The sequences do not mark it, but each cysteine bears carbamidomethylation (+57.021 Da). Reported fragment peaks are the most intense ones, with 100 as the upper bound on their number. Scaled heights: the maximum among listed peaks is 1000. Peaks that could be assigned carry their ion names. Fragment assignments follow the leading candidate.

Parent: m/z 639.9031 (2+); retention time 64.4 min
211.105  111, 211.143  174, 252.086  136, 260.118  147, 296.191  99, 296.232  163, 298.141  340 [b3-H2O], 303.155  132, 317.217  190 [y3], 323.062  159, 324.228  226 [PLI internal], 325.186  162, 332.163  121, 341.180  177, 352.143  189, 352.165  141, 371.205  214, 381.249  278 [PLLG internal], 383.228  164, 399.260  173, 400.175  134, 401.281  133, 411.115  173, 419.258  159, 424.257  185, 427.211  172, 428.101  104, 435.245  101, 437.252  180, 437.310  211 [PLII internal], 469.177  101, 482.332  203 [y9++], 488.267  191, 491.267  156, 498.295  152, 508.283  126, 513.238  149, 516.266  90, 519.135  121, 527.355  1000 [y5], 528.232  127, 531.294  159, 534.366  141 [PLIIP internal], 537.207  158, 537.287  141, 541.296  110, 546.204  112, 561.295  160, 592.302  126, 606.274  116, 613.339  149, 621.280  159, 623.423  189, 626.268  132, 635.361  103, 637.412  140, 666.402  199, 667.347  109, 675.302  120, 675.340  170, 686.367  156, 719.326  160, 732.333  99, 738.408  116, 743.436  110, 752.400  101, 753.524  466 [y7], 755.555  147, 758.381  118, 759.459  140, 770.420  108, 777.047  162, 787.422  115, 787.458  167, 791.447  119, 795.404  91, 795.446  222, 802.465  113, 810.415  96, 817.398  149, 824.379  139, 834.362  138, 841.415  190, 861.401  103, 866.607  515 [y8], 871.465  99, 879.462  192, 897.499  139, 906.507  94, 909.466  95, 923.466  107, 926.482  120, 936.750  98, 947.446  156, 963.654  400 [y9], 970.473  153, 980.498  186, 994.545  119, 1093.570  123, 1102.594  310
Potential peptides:
  ESVPLIIPLLGK [good, 90%]
PTMs: none; Chemical formula: C61H107N13O16; Share of listed intensity explained: 24%; Backbone bonds with an ion: 5 of 11; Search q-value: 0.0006; Measured neutral mass: 1277.792 Da; Order not shown by the fragments: E1-V3, P8-L9, L10-K12

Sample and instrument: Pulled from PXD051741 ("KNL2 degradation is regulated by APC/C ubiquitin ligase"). Sampled organism(s): Arabidopsis thaliana. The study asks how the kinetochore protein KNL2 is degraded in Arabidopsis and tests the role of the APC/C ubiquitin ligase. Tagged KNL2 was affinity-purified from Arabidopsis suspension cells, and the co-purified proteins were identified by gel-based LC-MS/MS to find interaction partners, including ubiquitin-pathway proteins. Conditions of this sample: extract: IgG bead affinity purification, in-gel tryptic digest. Cleavage enzyme: trypsin. These spectra were measured on maXis.